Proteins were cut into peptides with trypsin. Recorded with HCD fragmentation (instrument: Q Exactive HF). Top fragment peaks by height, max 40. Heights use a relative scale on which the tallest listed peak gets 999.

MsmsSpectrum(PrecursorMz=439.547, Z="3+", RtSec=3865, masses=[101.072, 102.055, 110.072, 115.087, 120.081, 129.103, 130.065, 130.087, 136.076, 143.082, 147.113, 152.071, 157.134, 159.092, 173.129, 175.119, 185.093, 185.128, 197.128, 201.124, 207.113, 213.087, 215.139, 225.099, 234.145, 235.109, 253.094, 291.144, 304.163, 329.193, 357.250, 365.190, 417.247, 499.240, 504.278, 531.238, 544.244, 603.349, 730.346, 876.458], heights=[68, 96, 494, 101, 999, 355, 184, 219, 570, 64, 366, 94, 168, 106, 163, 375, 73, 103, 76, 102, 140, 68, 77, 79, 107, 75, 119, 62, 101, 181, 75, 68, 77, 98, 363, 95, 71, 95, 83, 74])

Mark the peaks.
mz,ion
175.119,y1
304.163,y2
417.247,y3
504.278,y4
603.349,y5
876.458,y7
102.055,Imm-E
110.072,Imm-H
159.092,Imm-W

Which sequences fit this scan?
TSDHSWVSLER
How sure: 99%

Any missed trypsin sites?
None present.